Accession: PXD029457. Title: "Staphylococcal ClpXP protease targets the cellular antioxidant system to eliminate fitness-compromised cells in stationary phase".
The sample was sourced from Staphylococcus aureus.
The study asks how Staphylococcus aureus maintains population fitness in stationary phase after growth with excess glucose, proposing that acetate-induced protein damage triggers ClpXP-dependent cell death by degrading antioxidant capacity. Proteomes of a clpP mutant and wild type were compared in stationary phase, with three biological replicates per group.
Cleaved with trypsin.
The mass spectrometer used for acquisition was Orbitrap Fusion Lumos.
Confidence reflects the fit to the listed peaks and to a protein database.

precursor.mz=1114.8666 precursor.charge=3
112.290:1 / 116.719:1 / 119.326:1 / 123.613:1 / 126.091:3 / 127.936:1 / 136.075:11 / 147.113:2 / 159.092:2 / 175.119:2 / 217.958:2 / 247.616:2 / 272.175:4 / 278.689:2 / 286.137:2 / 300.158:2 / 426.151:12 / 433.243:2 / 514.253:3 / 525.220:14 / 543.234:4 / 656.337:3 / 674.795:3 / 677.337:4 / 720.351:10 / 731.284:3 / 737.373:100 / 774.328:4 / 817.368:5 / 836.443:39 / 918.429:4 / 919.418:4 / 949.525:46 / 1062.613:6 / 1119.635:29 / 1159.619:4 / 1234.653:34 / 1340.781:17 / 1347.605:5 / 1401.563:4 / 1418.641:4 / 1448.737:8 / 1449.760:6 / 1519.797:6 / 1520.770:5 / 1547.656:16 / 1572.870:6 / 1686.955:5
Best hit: WIDSSEVTDENAAEYLADVDGILVPGGFGFR - 90%
Mods: none
Chemical formula: C150H220N36O51
Calculated mass: 3341.5728 Da
Bond coverage: 12 of 30
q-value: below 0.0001
Protein: CTP synthase (pyrG, P65923)
Neutral mass: 3341.578 Da
Annotation: y1 +R 175.12; y7 737.37; y8 +V 836.44; y9 +L 949.53; y10 +I 1062.61; y11 +G 1119.64; y12 +D 1234.65; y14 +DV 1448.74; y15 +A 1519.80; b7 817.37; b8 +T 918.43; b14 1547.66; y7-NH3 720.35; b13-NH3 1401.56; a2 272.18; LAD internal 300.16; immonium Y 136.08; immonium W 159.09